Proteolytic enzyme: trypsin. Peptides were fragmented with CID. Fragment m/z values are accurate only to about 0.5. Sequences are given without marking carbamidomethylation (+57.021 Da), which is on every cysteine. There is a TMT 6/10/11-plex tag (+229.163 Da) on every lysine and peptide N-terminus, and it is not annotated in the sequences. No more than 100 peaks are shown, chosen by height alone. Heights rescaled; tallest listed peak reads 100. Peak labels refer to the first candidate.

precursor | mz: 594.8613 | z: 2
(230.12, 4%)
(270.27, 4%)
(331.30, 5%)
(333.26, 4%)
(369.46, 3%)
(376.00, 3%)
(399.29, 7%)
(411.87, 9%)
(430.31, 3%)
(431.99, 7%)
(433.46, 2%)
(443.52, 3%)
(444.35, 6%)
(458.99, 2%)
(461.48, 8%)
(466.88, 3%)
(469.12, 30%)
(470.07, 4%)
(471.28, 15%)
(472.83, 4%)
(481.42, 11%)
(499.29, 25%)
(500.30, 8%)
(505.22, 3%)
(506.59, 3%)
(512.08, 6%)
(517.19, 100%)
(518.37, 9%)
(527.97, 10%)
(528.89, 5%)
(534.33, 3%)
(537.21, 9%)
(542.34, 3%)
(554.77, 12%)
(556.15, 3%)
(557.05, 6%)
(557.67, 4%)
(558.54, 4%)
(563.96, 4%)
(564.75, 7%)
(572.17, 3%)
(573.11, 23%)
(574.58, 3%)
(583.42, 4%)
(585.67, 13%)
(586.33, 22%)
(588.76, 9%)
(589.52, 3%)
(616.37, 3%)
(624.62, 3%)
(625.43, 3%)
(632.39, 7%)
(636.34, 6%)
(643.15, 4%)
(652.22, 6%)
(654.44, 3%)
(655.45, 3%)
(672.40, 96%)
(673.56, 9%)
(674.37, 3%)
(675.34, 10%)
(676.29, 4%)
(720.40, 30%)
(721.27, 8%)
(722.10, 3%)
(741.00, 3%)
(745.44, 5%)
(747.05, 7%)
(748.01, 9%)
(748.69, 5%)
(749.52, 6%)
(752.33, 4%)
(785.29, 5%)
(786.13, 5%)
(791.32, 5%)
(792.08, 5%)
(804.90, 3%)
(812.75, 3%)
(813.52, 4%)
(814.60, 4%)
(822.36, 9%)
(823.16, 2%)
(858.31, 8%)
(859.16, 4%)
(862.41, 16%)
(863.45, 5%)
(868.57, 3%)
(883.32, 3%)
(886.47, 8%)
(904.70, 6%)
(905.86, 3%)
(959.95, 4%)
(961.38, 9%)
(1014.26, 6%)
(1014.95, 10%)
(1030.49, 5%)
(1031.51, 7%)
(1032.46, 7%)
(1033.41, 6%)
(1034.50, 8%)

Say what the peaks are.
517.19 → y4
632.39 → y5 +D
745.44 → y6 +L
858.31 → y7 +L
331.30 → b1 +T
444.35 → b2 +L
672.40 → b4 +LD
886.47 → b6 +LT
499.29 → y4-H2O
654.44 → b4-H2O
868.57 → b6-H2O
585.67 → prec-H2O 2+
518.37 → y4 M+1
673.56 → b4 M+1
859.16 → y7 M+1

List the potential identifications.
TLLDLTQR, secure

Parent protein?
Adhesion G protein-coupled receptor B3 (ADGRB3, O60242, Homo sapiens), residues 601 to 608; the same sequence is also encoded elsewhere (other genes: 1).

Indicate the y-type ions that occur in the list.
y4, y5, y6 and y7.

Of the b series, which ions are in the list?
b1, b2, b4 and b6.